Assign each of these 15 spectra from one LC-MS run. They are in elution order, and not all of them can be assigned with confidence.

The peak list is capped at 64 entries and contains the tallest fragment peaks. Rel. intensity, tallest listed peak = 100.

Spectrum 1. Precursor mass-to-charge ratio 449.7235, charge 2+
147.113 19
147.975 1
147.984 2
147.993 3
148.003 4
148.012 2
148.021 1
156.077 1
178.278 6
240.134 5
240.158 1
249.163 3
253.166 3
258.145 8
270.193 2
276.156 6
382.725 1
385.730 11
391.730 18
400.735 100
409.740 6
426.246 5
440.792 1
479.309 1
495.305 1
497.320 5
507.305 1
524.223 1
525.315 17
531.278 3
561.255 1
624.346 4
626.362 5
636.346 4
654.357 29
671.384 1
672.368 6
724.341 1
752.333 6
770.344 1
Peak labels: 147.113 is y1 +K | 276.156 is y2 +E | 270.193 is b2 +IR | 524.223 is b4 +SS[Phospho] | 752.333 is b6 +VE | 258.145 is y2-H2O | 531.278 is y5-H3PO4 | 253.166 is b2-NH3 | 426.246 is b4-H3PO4 | 525.315 is b5-H3PO4 | 654.357 is b6-H3PO4 | 724.341 is a6 | 400.735 is precursor-H3PO4²⁺
Suggested sequence: IRSS[Phospho]VEK
Estimated probability: 50%
Alternative assignments: IRS[Phospho]SVEK (prob. 45%)
The doubt is over which residue is modified.
Species: Homo sapiens

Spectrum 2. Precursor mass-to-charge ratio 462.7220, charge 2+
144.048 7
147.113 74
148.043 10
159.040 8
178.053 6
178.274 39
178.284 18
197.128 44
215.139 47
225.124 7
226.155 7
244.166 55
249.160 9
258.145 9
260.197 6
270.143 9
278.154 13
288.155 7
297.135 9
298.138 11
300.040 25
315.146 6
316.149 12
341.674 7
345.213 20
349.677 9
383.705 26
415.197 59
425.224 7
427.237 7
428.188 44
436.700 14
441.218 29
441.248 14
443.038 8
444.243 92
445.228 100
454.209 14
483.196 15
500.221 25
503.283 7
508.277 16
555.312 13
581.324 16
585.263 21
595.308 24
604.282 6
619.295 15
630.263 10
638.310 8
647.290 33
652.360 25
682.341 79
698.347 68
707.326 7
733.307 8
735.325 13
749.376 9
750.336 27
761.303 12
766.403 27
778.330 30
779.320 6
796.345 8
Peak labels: 147.113 is y1 +K | 278.154 is y2 +M | 425.224 is y3 +F | 581.324 is y4 +R | 652.360 is y5 +A | 766.403 is y6 +N | 383.705 is y6²⁺ | 159.040 is b1 +[Carbamyl]-D | 500.221 is b4 +NAR | 647.290 is b5 +F | 778.330 is b6 +M | 749.376 is y6-NH3 | 483.196 is b4-NH3 | 630.263 is b5-NH3 | 315.146 is b5-H2O²⁺ | 761.303 is b6-NH3 | 619.295 is a5 | 750.336 is a6 | 454.209 is precursor-NH3²⁺
Suggested sequence: [Carbamyl]-DNARFMK
Estimated probability: 90%
Molecular formula: C38H61N13O12S; Calculated monoisotopic mass: 923.4283 Da; Matched intensity: 28%; Order not fixed by the main ion series: none

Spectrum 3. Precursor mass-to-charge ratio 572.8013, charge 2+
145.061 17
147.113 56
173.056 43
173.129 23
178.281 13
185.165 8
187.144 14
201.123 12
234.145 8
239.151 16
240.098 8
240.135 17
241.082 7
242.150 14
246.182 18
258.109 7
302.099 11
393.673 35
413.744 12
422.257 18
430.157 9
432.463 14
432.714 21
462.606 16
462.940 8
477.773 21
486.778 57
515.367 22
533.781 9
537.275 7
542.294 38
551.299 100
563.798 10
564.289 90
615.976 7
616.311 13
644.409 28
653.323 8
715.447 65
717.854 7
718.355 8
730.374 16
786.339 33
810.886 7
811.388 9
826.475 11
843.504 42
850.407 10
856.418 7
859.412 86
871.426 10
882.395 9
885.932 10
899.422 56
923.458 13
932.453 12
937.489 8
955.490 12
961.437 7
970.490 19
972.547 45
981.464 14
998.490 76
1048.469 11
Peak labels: 147.113 is y1 +K | 246.182 is y2 +V | 515.367 is y4 +RL | 644.409 is y5 +E | 715.447 is y6 +A | 843.504 is y7 +Q | 422.257 is y7²⁺ | 972.547 is y8 +E | 486.778 is y8²⁺ | 173.056 is b1 +[Carbamyl]-E | 302.099 is b2 +E | 430.157 is b3 +Q | 786.339 is b6 +AER | 393.673 is b6²⁺ | 899.422 is b7 +L | 998.490 is b8 +V | 826.475 is y7-NH3 | 413.744 is y7-NH3²⁺ | 477.773 is y8-H2O²⁺ | 882.395 is b7-NH3 | 981.464 is b8-NH3 | 145.061 is a1 | 871.426 is a7 | 970.490 is a8 | 563.798 is precursor-H2O²⁺ | 564.289 is precursor-NH3²⁺ | 240.098 is internal-EQ-H2O | 258.109 is internal-EQ
Suggested sequence: [Carbamyl]-EEQAERLVK
Estimated probability: 90%
Molecular formula: C47H81N15O18; Calculated monoisotopic mass: 1143.5884 Da; Matched intensity: 59%; Species: Homo sapiens; Order not fixed by the main ion series: none

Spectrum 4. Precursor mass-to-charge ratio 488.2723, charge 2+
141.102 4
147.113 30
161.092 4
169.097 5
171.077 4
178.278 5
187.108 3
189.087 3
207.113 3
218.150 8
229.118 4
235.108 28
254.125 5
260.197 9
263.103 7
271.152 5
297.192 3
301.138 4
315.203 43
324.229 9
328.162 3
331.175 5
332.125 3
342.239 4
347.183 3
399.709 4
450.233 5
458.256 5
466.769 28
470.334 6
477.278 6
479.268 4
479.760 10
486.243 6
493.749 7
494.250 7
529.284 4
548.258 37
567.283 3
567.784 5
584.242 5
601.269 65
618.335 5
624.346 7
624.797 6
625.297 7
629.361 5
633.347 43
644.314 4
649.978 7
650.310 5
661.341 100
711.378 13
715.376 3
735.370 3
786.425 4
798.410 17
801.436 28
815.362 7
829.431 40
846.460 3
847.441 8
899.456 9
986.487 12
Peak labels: 147.113 is y1 +K | 218.150 is y2 +A | 315.203 is y3 +P | 629.361 is y6 +SNL | 347.183 is b2 +[Carbamyl]-FR | 548.258 is b4 +SN | 661.341 is b5 +L | 331.175 is b5²⁺ | 829.431 is b7 +PA | 297.192 is y3-H2O | 644.314 is b5-NH3 | 633.347 is a5 | 801.436 is a7 | 479.268 is precursor-H2O²⁺ | 479.760 is precursor-NH3²⁺
Suggested sequence: [Carbamyl]-FRSNLPAK
Estimated probability: 80%
Alternative assignments: none of these (prob. 20%)

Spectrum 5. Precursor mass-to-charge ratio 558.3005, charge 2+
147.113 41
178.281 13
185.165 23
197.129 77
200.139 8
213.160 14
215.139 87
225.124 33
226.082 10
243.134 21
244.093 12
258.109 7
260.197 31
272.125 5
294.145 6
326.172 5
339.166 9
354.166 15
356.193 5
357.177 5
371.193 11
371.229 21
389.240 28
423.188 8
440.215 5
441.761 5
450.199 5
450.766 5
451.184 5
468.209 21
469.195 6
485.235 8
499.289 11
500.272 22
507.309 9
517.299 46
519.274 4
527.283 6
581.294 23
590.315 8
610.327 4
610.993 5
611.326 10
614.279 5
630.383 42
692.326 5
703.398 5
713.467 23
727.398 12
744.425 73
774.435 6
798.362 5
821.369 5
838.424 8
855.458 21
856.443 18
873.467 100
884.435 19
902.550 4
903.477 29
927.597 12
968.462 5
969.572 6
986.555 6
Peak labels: 147.113 is y1 +K | 260.197 is y2 +L | 389.240 is y3 +E | 517.299 is y4 +Q | 630.383 is y5 +L | 744.425 is y6 +N | 873.467 is y7 +E | 986.555 is y8 +L | 243.134 is b2 +EL | 371.229 is y3-H2O | 499.289 is y4-H2O | 500.272 is y4-NH3 | 727.398 is y6-NH3 | 855.458 is y7-H2O | 856.443 is y7-NH3 | 225.124 is b2-H2O | 354.166 is b3-H2O | 468.209 is b4-H2O | 469.195 is b4-NH3 | 581.294 is b5-H2O | 215.139 is a2 | 226.082 is internal-EN-H2O | 244.093 is internal-EN | 258.109 is internal-QE | 339.166 is internal-LEN-H2O | 356.193 is internal-NLQ | 357.177 is internal-LEN | 371.193 is internal-LQE | 485.235 is internal-ENLQ
Suggested sequence: ELENLQELK
Estimated probability: 99%
Molecular formula: C48H82N12O18; Calculated monoisotopic mass: 1114.5870 Da; Matched intensity: 67%; Order not fixed by the main ion series: none

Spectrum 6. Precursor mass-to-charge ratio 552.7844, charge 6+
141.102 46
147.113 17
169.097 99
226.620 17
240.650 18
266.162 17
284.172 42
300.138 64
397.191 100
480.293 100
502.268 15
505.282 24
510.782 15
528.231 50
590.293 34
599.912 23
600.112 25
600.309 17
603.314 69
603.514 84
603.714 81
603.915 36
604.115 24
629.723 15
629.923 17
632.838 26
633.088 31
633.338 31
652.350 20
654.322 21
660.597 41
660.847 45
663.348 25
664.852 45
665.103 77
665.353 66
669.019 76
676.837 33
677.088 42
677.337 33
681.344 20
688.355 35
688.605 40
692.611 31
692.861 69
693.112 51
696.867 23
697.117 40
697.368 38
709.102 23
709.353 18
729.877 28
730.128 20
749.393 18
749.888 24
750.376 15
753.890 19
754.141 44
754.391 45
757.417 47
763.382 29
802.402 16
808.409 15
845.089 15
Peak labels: 147.113 is y1 +K | 284.172 is y2 +H | 480.293 is y4 +PV | 240.650 is y4²⁺ | 757.417 is y13²⁺ | 505.282 is y13³⁺ | 669.019 is y17³⁺ | 169.097 is b2 +PA | 300.138 is b3 +M | 397.191 is b4 +P | 528.231 is b5 +M | 590.293 is b11²⁺ | 654.322 is b12²⁺ +Q | 266.162 is y2-H2O | 141.102 is a2
Suggested sequence: PAMPMQQARPAQPQEHPFASSRFLQPVHK
Estimated probability: 90%
Molecular formula: C147H227N45O39S2; Calculated monoisotopic mass: 3310.6604 Da; Matched intensity: 32%; Species: Homo sapiens; Order not fixed by the main ion series: P1-A2, Q6-A11, P13-H16, P17-Q25, P26-V27

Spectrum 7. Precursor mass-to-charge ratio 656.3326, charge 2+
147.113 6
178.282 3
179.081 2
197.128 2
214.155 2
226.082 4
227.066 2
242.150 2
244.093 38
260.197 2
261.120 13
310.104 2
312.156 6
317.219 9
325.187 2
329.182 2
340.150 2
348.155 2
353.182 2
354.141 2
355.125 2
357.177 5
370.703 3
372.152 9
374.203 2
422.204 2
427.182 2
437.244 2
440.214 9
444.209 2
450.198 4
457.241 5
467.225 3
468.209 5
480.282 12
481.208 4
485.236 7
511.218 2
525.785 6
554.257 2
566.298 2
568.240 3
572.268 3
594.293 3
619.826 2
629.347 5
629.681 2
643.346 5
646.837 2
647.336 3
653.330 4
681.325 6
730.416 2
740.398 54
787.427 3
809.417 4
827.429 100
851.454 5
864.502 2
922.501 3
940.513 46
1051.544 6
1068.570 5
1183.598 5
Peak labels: 147.113 is y1 +K | 260.197 is y2 +I | 317.219 is y3 +G | 480.282 is y4 +Y | 643.346 is y5 +Y | 740.398 is y6 +P | 370.703 is y6²⁺ | 827.429 is y7 +S | 940.513 is y8 +L | 1068.570 is y9 +Q | 1183.598 is y10 +D | 244.093 is b3 +GAD | 372.152 is b4 +Q | 485.236 is b5 +L | 572.268 is b6 +S | 809.417 is y7-H2O | 922.501 is y8-H2O | 1051.544 is y9-NH3 | 525.785 is y9-H2O²⁺ | 226.082 is b3-H2O | 354.141 is b4-H2O | 355.125 is b4-NH3 | 467.225 is b5-H2O | 468.209 is b5-NH3 | 554.257 is b6-H2O | 457.241 is a5 | 214.155 is internal-QL-CO | 242.150 is internal-QL | 329.182 is internal-QLS | 348.155 is internal-SPY | 357.177 is internal-DQL | 444.209 is internal-DQLS | 481.208 is internal-PYYG | 511.218 is internal-SPYY | 594.293 is internal-PYYGI
Suggested sequence: GADQLSPYYGIK
Estimated probability: 99%
Molecular formula: C60H90N14O19; Calculated monoisotopic mass: 1310.6507 Da; Matched intensity: 79%; Order not fixed by the main ion series: G1-A2

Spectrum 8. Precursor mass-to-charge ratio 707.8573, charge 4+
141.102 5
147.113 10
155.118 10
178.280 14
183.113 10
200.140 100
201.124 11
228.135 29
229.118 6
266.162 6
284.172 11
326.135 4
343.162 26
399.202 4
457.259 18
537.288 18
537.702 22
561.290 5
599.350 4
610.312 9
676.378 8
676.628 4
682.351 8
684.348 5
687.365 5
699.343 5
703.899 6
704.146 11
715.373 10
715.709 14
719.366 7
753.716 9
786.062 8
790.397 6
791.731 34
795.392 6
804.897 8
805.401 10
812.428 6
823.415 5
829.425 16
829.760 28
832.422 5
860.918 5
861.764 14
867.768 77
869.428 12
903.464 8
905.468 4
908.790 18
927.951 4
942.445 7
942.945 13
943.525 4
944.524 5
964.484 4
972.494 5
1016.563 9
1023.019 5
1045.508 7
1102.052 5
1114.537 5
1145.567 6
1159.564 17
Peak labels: 147.113 is y1 +K | 561.290 is y5 | 795.392 is y7 +SF | 804.897 is y15²⁺ | 942.445 is y17²⁺ +M[Oxidation]Q | 1114.537 is y21²⁺ | 599.350 is b5 | 943.525 is b9 | 812.428 is b8-H2O | 805.401 is y15²⁺ isotope | 942.945 is y17²⁺ isotope | 944.524 is b9 isotope
Suggested sequence: ERTVLSGSIM[Oxidation]QGTPRATTESFEDGLK as its M+2 isotope
Estimated probability: 60%
Alternative assignments: none of these (prob. 40%)

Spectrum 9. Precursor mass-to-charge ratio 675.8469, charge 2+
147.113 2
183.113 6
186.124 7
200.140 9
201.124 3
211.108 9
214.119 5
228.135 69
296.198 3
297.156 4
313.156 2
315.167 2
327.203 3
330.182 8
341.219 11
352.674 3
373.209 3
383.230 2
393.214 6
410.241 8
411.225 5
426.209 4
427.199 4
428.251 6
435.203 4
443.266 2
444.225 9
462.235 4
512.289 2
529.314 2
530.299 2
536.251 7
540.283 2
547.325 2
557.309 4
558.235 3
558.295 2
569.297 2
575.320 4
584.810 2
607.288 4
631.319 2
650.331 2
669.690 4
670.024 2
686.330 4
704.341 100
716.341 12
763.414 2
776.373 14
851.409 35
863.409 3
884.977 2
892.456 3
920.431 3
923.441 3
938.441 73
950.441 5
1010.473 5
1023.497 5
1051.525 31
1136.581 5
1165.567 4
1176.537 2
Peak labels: 147.113 is y1 +K | 650.331 is y5 | 763.414 is y6 +L | 892.456 is y7 +E | 1023.497 is y8 +M | 1136.581 is y9 +I | 214.119 is b2 +NV | 327.203 is b3 +I | 373.209 is y6-H2O²⁺ | 186.124 is a2
Suggested sequence: NVIMELSEMRK as its M+1 isotope
Estimated probability: 60%
Alternative assignments: none of these (prob. 40%)

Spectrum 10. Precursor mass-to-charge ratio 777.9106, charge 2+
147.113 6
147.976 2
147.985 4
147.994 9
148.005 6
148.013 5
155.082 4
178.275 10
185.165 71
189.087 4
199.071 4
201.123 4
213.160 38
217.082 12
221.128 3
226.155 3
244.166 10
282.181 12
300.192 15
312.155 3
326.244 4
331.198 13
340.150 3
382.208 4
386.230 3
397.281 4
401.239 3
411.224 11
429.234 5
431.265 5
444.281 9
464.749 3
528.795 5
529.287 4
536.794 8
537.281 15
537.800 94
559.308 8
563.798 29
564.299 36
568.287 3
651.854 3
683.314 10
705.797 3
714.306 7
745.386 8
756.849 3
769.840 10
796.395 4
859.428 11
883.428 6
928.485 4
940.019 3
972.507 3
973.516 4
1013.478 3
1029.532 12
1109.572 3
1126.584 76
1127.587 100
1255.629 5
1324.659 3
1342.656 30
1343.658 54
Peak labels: 147.113 is y1 +K | 244.166 is y2 +P | 331.198 is y3 +S | 444.281 is y4 +I | 559.308 is y5 +D | 745.386 is y6 +W | 859.428 is y7 +N | 972.507 is y8 +L | 1029.532 is y9 +G | 1126.584 is y10 +P | 563.798 is y10²⁺ | 1255.629 is y11 +E | 1342.656 is y12 +S | 213.160 is b2 +VI | 300.192 is b3 +S | 429.234 is b4 +E | 226.155 is y2-H2O | 1109.572 is y10-NH3 | 1324.659 is y12-H2O | 282.181 is b3-H2O | 411.224 is b4-H2O | 185.165 is a2 | 401.239 is a4 | 155.082 is internal-PG | 189.087 is internal-SE-CO | 199.071 is internal-SE-H2O | 201.123 is internal-IS | 217.082 is internal-SE | 382.208 is internal-PGLN | 568.287 is internal-PGLNW | 683.314 is internal-PGLNWD | 564.299 is y10²⁺ isotope | 1127.587 is y10 isotope
Suggested sequence: VISEPGLNWDISPK
Estimated probability: 99%
Molecular formula: C71H111N17O22; Calculated monoisotopic mass: 1553.8090 Da; Matched intensity: 66%; Species: Homo sapiens; Termini: one end was not made by the enzyme; Order not fixed by the main ion series: V1-I2

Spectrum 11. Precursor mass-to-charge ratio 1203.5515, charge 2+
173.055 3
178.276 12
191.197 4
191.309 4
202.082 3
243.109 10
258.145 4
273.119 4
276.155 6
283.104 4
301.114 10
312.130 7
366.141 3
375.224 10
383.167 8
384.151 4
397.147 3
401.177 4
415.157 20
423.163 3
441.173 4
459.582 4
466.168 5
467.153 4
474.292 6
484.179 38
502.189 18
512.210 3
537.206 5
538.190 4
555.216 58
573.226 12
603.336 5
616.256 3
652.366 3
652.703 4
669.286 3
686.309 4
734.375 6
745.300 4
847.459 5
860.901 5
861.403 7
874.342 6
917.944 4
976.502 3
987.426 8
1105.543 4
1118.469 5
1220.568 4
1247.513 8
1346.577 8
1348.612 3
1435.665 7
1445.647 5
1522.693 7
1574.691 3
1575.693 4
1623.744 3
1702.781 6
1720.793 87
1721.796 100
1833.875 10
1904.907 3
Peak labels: 276.155 is y2 +EK | 375.224 is y3 +V | 474.292 is y4 +V | 603.336 is y5 +E | 734.375 is y6 +M | 847.459 is y7 +L | 976.502 is y8 +E | 1105.543 is y9 +E | 1220.568 is y10 +D | 1435.665 is y12 +SQ | 1522.693 is y13 +S | 1623.744 is y14 +T | 1720.793 is y15 +P | 860.901 is y15²⁺ | 1833.875 is y16 +L | 1904.907 is y17 +A | 173.055 is b1 +[Carbamyl]-E | 301.114 is b2 +Q | 415.157 is b3 +N | 502.189 is b4 +S | 573.226 is b5 +A | 686.309 is b6 +L | 258.145 is y2-H2O | 1702.781 is y15-H2O | 283.104 is b2-H2O | 397.147 is b3-H2O | 484.179 is b4-H2O | 555.216 is b5-H2O | 669.286 is b6-NH3 | 273.119 is a2 | 202.082 is internal-NS | 243.109 is internal-QN | 401.177 is internal-QNSA | 616.256 is internal-PTSSQD | 861.403 is y15²⁺ isotope | 1721.796 is y15 isotope
Suggested sequence: [Carbamyl]-EQNSALPTSSQDEELMEVVEK
Estimated probability: 90%
Molecular formula: C98H160N26O42S; Calculated monoisotopic mass: 2405.0904 Da; Matched intensity: 78%; Species: Homo sapiens; Order not fixed by the main ion series: S10-Q11, E20-K21

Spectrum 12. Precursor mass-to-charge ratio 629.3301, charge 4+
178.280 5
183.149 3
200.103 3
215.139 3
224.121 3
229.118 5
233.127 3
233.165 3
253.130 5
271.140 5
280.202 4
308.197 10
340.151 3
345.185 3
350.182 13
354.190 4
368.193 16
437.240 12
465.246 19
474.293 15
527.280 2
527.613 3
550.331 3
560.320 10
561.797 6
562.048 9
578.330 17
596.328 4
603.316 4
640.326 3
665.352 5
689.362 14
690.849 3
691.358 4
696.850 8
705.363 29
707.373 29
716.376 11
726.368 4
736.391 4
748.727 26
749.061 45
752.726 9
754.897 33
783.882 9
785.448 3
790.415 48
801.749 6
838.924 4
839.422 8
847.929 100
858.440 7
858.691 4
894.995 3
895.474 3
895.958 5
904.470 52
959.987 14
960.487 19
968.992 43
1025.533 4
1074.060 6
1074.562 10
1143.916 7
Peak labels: 474.293 is y7²⁺ | 596.328 is y9²⁺ +ED | 705.363 is y10²⁺ +W[Dioxidation] | 754.897 is y11²⁺ +V | 790.415 is y12²⁺ +A | 527.280 is y12³⁺ | 847.929 is y13²⁺ +D | 904.470 is y14²⁺ +L | 603.316 is y14³⁺ | 968.992 is y15²⁺ +E | 1025.533 is y16²⁺ +I | 1074.060 is y17²⁺ +P | 716.376 is y17³⁺ | 748.727 is y18³⁺ +P | 561.797 is y18⁴⁺ | 200.103 is b2 +QA | 271.140 is b3 +A | 368.193 is b4 +P | 465.246 is b5 +P | 578.330 is b6 +I | 707.373 is b7 +E | 696.850 is y10-NH3²⁺ | 838.924 is y13-H2O²⁺ | 839.422 is y13-NH3²⁺ | 895.474 is y14-H2O²⁺ | 895.958 is y14-NH3²⁺ | 959.987 is y15-H2O²⁺ | 960.487 is y15-NH3²⁺ | 253.130 is b3-H2O | 350.182 is b4-H2O | 560.320 is b6-H2O | 689.362 is b7-H2O | 550.331 is a6 | 229.118 is internal-LD | 308.197 is internal-PPI | 437.240 is internal-PPIE | 665.352 is internal-PPIELD | 527.613 is y12³⁺ isotope | 562.048 is y18⁴⁺ isotope | 749.061 is y18³⁺ isotope | 1074.562 is y17²⁺ isotope
Suggested sequence: QAAPPIELDAVW[Dioxidation]EDIRERFVK
Estimated probability: 90%
Molecular formula: C113H176N30O35; Calculated monoisotopic mass: 2513.2914 Da; Matched intensity: 87%; Species: Homo sapiens; Order not fixed by the main ion series: Q1-A2, E13-D14, I15-K21

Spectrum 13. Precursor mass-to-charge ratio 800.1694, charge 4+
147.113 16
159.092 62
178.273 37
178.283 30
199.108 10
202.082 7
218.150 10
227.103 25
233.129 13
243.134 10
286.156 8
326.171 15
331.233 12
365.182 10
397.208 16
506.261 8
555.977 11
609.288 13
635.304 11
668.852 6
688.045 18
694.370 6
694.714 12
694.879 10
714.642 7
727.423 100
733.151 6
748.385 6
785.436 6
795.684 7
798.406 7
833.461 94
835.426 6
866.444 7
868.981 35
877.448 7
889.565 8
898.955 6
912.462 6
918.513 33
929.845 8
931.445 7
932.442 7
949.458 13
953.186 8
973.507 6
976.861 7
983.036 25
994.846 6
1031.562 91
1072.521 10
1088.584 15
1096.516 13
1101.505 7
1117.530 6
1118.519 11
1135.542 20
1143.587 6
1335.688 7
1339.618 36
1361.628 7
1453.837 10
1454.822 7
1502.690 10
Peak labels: 147.113 is y1 +K | 218.150 is y2 +A | 331.233 is y3 +L | 1453.837 is y13 | 727.423 is y13²⁺ | 833.461 is y15²⁺ +PD | 555.977 is y15³⁺ | 868.981 is y16²⁺ +A | 918.513 is y17²⁺ +V | 983.036 is y18²⁺ +E | 1031.562 is y19²⁺ +P | 688.045 is y19³⁺ | 506.261 is b5 | 635.304 is b6 +E | 748.385 is b7 +L | 835.426 is b8 +S | 949.458 is b9 +N | 1135.542 is b10 +W | 1361.628 is b12 +PE | 931.445 is b9-H2O | 932.442 is b9-NH3 | 1117.530 is b10-H2O | 1118.519 is b10-NH3 | 199.108 is internal-PE-CO | 202.082 is internal-SN | 227.103 is internal-PE | 243.134 is internal-LE | 326.171 is internal-PEV | 397.208 is internal-PEVA | 609.288 is internal-PEVAPD | 159.092 is W immonium
Suggested sequence: ATGYLELSNWPEVAPDPSVRNVEVIELAK as its M+1 isotope
Estimated probability: 99%
Molecular formula: C144H226N36O46; Calculated monoisotopic mass: 3195.6452 Da; Matched intensity: 68%; Species: Homo sapiens; Order not fixed by the main ion series: A1-L5, P15-D16, P17-E26

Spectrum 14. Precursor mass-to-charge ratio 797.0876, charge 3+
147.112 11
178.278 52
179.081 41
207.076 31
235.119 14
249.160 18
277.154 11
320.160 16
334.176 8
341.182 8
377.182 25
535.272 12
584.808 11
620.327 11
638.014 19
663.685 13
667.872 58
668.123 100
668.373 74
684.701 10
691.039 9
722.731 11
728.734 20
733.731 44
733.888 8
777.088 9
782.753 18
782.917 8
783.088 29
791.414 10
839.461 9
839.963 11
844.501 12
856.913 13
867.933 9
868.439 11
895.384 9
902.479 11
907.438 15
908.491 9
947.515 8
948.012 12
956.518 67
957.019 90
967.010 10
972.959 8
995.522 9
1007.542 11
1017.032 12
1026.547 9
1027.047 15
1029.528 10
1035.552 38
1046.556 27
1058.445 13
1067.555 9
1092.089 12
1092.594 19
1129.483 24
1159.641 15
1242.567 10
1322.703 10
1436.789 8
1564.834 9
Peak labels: 147.112 is y1 +K | 844.501 is y7 | 1046.556 is y9 +SD | 1159.641 is y10 +L | 1322.703 is y11 +Y | 1564.834 is y13 +EL | 782.917 is y13²⁺ | 839.461 is y14²⁺ +L | 956.518 is y16²⁺ +PH | 1035.552 is y18²⁺ +GT | 1092.089 is y19²⁺ +L | 207.076 is b1 +[Carbamyl]-Y | 320.160 is b2 +L | 377.182 is b3 +G | 1067.555 is b9 | 1029.528 is y9-NH3 | 947.515 is y16-H2O²⁺ | 948.012 is y16-NH3²⁺ | 1026.547 is y18-H2O²⁺ | 1027.047 is y18-NH3²⁺ | 179.081 is a1 | 791.414 is precursor-NH3³⁺ | 839.963 is y14²⁺ isotope | 957.019 is y16²⁺ isotope | 1092.594 is y19²⁺ isotope
Suggested sequence: [Carbamyl]-YLGTPHLELYLSDSLRNLNK
Estimated probability: 90%
Molecular formula: C107H169N29O33; Calculated monoisotopic mass: 2388.2438 Da; Matched intensity: 41%; Species: Homo sapiens; Order not fixed by the main ion series: P5-H6, E8-L9, S12-D13, S14-N19

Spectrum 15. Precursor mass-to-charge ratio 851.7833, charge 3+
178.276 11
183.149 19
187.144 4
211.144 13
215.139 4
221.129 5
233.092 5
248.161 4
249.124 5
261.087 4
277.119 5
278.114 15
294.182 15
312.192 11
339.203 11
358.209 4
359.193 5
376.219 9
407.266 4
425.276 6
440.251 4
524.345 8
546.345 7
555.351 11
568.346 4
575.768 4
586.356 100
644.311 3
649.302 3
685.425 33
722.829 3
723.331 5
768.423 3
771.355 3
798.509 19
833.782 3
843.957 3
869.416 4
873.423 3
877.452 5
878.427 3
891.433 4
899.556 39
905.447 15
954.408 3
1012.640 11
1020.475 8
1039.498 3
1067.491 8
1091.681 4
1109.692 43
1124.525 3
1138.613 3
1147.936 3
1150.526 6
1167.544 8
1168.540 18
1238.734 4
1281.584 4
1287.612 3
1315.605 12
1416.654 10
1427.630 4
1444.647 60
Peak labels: 248.161 is y2 +TK | 376.219 is y3 +Q | 586.356 is y5 +PI | 685.425 is y6 +V | 798.509 is y7 +L | 899.556 is y8 +T | 1012.640 is y9 +L | 1109.692 is y10 +P | 555.351 is y10²⁺ | 1238.734 is y11 +E | 1138.613 is y20²⁺ | 278.114 is b2 +YN | 954.408 is b8 | 1067.491 is b9 +L | 1168.540 is b10 +T | 1315.605 is b11 +F | 1444.647 is b12 +E | 722.829 is b12²⁺ | 771.355 is b13²⁺ +P | 878.427 is b15²⁺ +LT | 358.209 is y3-H2O | 359.193 is y3-NH3 | 568.346 is y5-H2O | 1091.681 is y10-H2O | 546.345 is y10-H2O²⁺ | 261.087 is b2-NH3 | 1150.526 is b10-H2O | 575.768 is b10-H2O²⁺ | 649.302 is b11-H2O²⁺ | 1427.630 is b12-NH3 | 869.416 is b15-H2O²⁺ | 1039.498 is a9 | 1287.612 is a11 | 1416.654 is a12 | 183.149 is internal-PL-CO | 187.144 is internal-LT-CO | 211.144 is internal-PL | 215.139 is internal-LT | 221.129 is internal-TF-CO | 249.124 is internal-TF | 277.119 is internal-FE | 294.182 is internal-PLT-H2O | 312.192 is internal-PLT | 339.203 is internal-PIQ | 425.276 is internal-PLTL | 440.251 is internal-PIQT | 524.345 is internal-PLTLV | 723.331 is b12²⁺ isotope
Suggested sequence: YNFNN[Deamidated]RGSLTFEPLTLVPIQTK
Estimated probability: 50%
Alternative assignments: YNFN[Deamidated]NRGSLTFEPLTLVPIQTK (prob. 45%)
The doubt is over which residue is modified.

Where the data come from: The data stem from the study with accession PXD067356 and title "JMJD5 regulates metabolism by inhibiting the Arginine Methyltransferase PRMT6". The study covers Homo sapiens and Mus musculus. Enzyme used for proteolysis: trypsin. Fragmentation: HCD; instrument: Orbitrap Fusion Lumos.